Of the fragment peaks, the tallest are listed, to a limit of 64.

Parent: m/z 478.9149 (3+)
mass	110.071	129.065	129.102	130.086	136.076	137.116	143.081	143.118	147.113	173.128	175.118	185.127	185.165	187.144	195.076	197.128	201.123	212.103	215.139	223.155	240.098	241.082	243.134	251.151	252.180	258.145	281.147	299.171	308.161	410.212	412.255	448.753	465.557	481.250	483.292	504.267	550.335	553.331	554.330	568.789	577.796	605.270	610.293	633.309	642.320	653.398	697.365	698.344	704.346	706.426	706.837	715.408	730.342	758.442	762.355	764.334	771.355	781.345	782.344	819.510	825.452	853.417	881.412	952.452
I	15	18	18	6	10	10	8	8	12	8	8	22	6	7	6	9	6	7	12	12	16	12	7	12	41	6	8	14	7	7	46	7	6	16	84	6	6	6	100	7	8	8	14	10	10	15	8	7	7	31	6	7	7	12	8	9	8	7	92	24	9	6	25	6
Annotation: y(1) +R[+10.0083] at 185.13; y(2) +N at 299.17; y(3) +L at 412.26; y(4) +A at 483.29; y(5) +A at 554.33; y(6) +V at 653.40; y(8) +GD at 825.45; b(4) at 410.21; b(5) +A at 481.25; b(6) +E at 610.29; b(8) +GD at 782.34; b(9) +V at 881.41; b(10) +A at 952.45; b(12)(2+) +AL at 568.79; y(10)-H2O(2+) at 504.27; b(8)-H2O at 764.33; a(9) at 853.42; internal-AA at 143.08
Rank 1: K[+8.0142]ASDAEGDVAALNR[+10.0083] (confidence 0.99)
Calculated monoisotopic mass: 1433.7229 Da
Error: -0.0 ppm
Protein: Isoform 2 of Tropomyosin alpha-4 chain (TPM4, P67936-2)
Protein positions: 77-90
Species: Homo sapiens
Precursor neutral mass: 1433.723 Da
Order taken from the database: K1-D4, G7-D8

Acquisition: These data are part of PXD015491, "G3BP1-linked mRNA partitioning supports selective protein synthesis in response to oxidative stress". Taxonomy: Homo sapiens. Sample details: strain: PC-3; material: cells; extract: streptavidin pull-down of APEX-biotinylated proteins; silac mix: light empty-vector APEX control and heavy APEX-G3BP1. Proteins were cut into peptides with trypsin. These are HCD spectra acquired on Orbitrap Fusion Lumos.